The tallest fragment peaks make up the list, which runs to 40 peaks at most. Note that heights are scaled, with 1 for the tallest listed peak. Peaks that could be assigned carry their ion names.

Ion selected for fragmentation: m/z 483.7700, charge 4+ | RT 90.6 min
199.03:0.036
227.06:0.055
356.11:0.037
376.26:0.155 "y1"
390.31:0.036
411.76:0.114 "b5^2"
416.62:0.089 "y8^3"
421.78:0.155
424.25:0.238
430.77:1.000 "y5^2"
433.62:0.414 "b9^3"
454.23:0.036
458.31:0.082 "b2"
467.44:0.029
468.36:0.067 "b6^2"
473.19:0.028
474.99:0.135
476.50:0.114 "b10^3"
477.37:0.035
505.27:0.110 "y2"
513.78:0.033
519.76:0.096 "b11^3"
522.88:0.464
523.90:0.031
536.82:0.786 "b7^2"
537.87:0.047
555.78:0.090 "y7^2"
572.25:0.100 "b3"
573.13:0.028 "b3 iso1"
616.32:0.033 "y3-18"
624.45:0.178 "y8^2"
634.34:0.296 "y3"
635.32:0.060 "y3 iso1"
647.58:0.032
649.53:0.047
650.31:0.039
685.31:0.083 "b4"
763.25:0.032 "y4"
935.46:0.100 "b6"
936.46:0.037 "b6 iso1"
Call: (tmt)-LDNIHLHPEEEK(tmt) (prob. 99%)
Elemental formula: C80[13C]8H140N20[15N]2O26
Mass error: -0.5 ppm
Share of listed intensity explained: 73%
Cleavages seen: 10 of 11
Protein's organism: Mus musculus
Cleavage: one end was not made by the enzyme
Residues the ladder does not order: L1-D2

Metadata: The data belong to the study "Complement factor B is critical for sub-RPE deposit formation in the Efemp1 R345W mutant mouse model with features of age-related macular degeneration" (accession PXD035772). The material is from Mus musculus. Enzyme used for proteolysis: trypsin. Instrument = Orbitrap Fusion Lumos; fragmentation = CID. MS2 resolution: low (0.5 m/z tolerance).